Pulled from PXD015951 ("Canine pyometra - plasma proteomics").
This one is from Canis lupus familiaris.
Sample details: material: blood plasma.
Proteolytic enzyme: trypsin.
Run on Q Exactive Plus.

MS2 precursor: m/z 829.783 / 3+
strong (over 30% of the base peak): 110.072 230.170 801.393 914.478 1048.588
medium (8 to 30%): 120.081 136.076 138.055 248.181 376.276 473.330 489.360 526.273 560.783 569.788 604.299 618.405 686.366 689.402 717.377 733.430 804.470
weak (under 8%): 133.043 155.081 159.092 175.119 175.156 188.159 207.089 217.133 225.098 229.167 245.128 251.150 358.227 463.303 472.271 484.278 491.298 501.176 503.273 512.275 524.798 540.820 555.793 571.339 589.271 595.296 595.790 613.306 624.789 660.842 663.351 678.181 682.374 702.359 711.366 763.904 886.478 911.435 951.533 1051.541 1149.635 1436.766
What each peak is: immonium H (110.07); immonium F (120.08); internal-HS-H2O (207.09); internal-PF-CO (217.13); internal-HS (225.10); whole tag (230.17); internal-PF (245.13); internal-LH (251.15); b1 (358.23); y1 (376.28); b2 (472.27); y2 (489.36); y7++ (524.80); b7++ (526.27); b8-H2O++ (560.78); b8++ (569.79); b3 (571.34); b9-H2O++ (604.30); b9++ (613.31); y3 (618.41); b10-H2O++ (660.84); b4 (686.37); b11-H2O++ (711.37); y4 (733.43); b5 (801.39); y5 (804.47); a6 (886.48); b6 (914.48); y6 (951.53); y7 (1048.59); b7 (1051.54); y8 (1149.64)
Match: (tmt)-QNVDDLHSSLTPFADELK(tmt) (strong, 90%)
Elemental formula: C104[13C]8H177N25[15N]2O36; Monoisotopic mass: 2486.3059 Da; Intensity explained: 73%; Bonds covered: 17 of 17; Species: Canis lupus; Precursor neutral mass: 2486.327 Da; Stretches of unproven order: none